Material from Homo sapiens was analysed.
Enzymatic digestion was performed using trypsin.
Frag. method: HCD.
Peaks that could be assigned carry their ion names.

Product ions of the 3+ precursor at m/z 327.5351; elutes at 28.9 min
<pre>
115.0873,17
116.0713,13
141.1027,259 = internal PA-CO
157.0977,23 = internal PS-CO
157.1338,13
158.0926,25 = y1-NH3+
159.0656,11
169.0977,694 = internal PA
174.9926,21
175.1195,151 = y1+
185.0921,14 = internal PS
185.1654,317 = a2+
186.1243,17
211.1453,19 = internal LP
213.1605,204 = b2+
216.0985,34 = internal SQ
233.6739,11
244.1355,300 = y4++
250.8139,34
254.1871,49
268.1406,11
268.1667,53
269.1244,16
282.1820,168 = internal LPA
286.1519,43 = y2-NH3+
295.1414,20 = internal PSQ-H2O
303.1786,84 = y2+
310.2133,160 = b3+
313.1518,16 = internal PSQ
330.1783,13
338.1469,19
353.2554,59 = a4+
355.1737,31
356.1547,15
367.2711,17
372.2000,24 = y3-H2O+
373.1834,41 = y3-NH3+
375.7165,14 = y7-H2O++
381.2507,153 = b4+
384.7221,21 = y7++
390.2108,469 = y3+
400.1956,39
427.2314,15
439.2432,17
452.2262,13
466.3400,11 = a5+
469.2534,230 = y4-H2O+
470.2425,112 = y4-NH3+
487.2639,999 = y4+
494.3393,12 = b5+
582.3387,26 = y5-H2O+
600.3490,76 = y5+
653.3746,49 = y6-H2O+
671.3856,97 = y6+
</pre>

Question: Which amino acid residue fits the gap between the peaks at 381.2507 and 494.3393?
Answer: gap=113.0886; residue=leucine or isoleucine (L/I); residue mass=113.0841

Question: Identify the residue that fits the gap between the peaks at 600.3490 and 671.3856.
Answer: The spacing of 71.0366 matches alanine (A), whose residue mass is 71.0371.

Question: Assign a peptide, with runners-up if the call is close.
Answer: VLPAIPSQR (99%)

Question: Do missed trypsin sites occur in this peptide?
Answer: There are none.

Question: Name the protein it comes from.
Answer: Ankyrin repeat domain-containing protein 55 (ANKRD55, Q3KP44), residues 586 to 594.